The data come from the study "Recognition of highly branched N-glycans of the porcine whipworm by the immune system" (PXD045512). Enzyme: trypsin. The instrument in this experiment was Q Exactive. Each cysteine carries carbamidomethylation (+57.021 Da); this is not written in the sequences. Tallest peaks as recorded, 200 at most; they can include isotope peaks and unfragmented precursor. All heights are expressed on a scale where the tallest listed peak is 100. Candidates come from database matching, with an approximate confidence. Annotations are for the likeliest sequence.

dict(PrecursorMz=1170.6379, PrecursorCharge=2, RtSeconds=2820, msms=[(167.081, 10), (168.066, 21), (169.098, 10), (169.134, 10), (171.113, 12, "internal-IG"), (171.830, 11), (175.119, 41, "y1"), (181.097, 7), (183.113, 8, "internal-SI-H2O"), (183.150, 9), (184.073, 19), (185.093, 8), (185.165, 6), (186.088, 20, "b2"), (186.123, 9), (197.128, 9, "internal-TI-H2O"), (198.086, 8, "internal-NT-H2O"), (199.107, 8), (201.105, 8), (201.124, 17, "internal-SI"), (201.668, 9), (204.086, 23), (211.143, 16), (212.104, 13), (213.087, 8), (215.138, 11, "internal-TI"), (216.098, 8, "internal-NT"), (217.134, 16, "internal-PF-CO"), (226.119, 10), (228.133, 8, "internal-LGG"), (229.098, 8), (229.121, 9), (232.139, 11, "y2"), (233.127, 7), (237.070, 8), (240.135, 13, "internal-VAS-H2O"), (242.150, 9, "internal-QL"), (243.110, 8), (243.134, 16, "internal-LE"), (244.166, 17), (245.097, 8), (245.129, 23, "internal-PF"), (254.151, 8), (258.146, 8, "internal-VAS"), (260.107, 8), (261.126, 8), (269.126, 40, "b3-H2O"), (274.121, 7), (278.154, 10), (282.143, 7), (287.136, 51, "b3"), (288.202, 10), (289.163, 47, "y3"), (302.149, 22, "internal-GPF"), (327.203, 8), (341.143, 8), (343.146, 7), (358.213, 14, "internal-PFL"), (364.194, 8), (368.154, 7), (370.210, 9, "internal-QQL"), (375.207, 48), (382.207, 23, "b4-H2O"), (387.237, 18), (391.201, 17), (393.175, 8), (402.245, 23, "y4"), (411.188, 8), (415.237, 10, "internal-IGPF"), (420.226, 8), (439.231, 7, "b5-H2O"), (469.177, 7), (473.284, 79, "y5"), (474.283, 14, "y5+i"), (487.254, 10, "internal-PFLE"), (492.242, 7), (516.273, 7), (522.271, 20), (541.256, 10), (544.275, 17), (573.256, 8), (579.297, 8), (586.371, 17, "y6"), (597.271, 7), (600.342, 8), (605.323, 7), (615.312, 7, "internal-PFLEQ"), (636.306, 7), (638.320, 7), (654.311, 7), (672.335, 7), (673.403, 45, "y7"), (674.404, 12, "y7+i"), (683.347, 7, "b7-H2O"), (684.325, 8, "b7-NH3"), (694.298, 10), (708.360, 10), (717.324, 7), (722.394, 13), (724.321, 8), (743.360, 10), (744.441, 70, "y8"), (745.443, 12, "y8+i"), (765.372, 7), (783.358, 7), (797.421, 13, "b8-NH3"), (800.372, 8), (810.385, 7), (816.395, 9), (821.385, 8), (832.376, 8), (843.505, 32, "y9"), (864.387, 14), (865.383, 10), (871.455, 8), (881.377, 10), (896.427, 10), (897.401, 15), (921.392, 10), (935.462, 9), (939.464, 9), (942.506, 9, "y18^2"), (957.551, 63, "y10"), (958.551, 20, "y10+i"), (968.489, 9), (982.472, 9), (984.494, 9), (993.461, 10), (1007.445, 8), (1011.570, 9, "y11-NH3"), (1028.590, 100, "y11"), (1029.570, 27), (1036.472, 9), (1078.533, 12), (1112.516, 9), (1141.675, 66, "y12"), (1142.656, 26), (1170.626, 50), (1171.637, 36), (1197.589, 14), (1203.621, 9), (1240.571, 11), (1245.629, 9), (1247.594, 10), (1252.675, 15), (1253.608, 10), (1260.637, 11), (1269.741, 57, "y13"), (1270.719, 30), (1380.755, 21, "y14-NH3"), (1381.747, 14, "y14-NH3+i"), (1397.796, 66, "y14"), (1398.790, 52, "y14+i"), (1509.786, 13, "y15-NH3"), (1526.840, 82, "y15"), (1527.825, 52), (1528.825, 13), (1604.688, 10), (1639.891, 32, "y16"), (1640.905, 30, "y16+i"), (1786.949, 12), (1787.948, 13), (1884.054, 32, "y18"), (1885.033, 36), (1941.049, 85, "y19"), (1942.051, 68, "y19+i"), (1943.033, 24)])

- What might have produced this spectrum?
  {"ANTIGPFLEQQLANVASIALGGR": "99%"}

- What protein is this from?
  Calponin-homology (CH) domain-containing protein (M513_00134, A0A085MP25), residues 722 to 744.

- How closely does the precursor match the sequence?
  Theoretical m/z 1170.6371; mass error +0.6 ppm.

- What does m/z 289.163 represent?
  Assignment for m/z 289.163: y3, i.e. the last 3 residues (GGR), charge 1+.